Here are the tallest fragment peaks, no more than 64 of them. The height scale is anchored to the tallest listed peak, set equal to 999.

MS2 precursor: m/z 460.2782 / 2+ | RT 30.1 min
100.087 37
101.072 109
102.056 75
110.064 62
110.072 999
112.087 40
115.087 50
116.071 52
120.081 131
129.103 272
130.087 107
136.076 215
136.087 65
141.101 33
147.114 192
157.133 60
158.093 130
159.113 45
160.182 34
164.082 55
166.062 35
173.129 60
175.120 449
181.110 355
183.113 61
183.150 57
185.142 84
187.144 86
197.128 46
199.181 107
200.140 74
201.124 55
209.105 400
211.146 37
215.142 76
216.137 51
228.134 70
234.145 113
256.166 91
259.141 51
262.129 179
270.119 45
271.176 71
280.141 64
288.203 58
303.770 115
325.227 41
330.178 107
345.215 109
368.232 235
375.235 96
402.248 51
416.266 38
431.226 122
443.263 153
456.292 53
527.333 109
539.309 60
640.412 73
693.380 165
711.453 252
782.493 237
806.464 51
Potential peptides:
#1 HAAIAAPLR (0.99)
Modified residues: none
Calculated monoisotopic mass: 918.5399 Da
Precursor error: +2.1 ppm
Cleavages seen: 7 of 8
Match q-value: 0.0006
From protein: SD17909p (Cnx99A, Q86P47)
Position in protein: 205-213
Residues the ladder does not order: A6-P7
Annotated peaks:
110.072 → imm H
175.120 → y1
209.105 → b2
181.110 → a2
711.453 → y7
782.493 → y8
368.232 → y3-NH3
262.129 → b3-H2O
158.093 → y1-NH3
527.333 → y5
256.166 → int. AAI
640.412 → y6
271.176 → y2-NH3
280.141 → b3
288.203 → y2
183.150 → int. PL-CO
456.292 → y4
112.087 → imm R-NH3
211.146 → int. PL

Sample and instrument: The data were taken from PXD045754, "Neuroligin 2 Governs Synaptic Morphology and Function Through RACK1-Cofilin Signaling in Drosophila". Sample from Drosophila melanogaster. Sample conditions: extract: affinity pull-down. The enzyme used for digestion was trypsin. Note that the data were acquired on Q Exactive with HCD fragmentation.